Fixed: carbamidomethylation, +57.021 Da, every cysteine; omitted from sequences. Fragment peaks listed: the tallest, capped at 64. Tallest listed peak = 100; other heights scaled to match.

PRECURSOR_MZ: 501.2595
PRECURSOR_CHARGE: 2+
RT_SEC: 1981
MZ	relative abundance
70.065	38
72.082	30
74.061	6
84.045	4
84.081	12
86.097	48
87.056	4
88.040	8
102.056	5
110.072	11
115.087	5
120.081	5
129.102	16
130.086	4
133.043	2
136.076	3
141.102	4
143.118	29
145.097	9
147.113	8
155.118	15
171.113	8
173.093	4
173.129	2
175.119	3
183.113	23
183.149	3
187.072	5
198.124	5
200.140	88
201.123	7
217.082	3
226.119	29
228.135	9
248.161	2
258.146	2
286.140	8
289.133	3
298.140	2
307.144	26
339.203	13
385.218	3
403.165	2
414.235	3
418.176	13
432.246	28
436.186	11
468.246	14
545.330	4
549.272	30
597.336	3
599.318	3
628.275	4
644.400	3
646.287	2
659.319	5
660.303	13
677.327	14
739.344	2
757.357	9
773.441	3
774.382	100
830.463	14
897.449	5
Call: NLPQIECK
Confidence in the match: secure
Could also be: nothing close
PTMs: only the fixed ones
Elemental formula: C42H72N12O14S
Calculated mass: 1000.5012 Da
Explained intensity: 66%
Bonds covered: 6 of 7
Protein: Proline--tRNA ligase (proS, A0A0B7H3D2)
Location: 539-546
Neutral mass: 1000.504 Da
Order not fixed by the main ion series: N1-L2
Annotation: 147.113 (y1); 307.144 (y2); 436.186 (y3); 549.272 (y4); 677.327 (y5); 774.382 (y6); 228.135 (b2); 129.102 (y1-H2O); 130.086 (y1-NH3); 289.133 (y2-H2O); 418.176 (y3-H2O); 659.319 (y5-H2O); 660.303 (y5-NH3); 757.357 (y6-NH3); 87.056 (a1); 200.140 (a2); 198.124 (internal PQ-CO); 226.119 (internal PQ); 339.203 (internal LPQ); 403.165 (internal IEC); 468.246 (internal PQIE); 628.275 (internal PQIEC); 70.065 (imm(P)); 84.045 (imm(E-H2O)); 84.081 (imm(K-NH3)); 86.097 (imm(L/I)); 102.056 (imm(E)); 133.043 (imm(C(cam)))

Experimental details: Experimental condition: organism: Treponema phagedenis; material: cell pellet. Protease: trypsin. Acquisition was done on Q Exactive.